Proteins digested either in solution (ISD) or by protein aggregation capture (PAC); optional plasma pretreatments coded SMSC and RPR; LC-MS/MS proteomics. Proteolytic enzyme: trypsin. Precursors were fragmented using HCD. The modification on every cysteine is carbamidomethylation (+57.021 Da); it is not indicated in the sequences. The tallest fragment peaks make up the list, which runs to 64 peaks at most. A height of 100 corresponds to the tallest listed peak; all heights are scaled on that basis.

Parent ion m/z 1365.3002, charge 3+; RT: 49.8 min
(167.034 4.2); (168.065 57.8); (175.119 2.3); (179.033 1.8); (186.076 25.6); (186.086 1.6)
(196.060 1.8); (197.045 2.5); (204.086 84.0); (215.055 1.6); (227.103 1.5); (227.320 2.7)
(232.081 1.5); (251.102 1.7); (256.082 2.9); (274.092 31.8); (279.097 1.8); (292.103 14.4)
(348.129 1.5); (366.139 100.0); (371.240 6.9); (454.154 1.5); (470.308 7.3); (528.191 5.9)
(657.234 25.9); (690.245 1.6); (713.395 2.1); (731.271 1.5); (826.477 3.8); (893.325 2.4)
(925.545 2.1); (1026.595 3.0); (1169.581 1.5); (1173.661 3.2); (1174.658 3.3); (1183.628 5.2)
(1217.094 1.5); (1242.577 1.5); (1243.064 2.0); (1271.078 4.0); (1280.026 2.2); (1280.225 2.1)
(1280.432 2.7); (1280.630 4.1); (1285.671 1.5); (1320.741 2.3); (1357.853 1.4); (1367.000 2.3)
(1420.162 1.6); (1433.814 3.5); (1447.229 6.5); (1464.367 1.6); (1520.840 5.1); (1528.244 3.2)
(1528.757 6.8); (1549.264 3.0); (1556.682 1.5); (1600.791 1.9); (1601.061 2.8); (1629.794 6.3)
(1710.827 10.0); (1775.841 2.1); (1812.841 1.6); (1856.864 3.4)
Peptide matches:
1. VSNQTLSLFFTVLQDVPVR, glycosylated (about 1931 Da of glycan, composition uncertain) (90%)
Precursor neutral mass: 4092.879 Da
Interpreted peaks:
175.119,y1 +R
371.240,y3 +PV
470.308,y4 +V
713.395,y6 +QD
826.477,y7 +L
925.545,y8 +V
1026.595,y9 +T
1173.661,y10 +F
1320.741,y11 +F
1433.814,y12 +L
1520.840,y13 +S
168.065,ox HexNAc-2H2O
186.076,ox HexNAc-H2O
204.086,ox HexNAc
366.139,ox HexHexNAc
528.191,ox Hex2HexNAc
1183.628,Y1^2
1447.229,Y4^2
1528.244,Y5^2
1174.658,y10 M+1
1528.757,Y5^2 M+1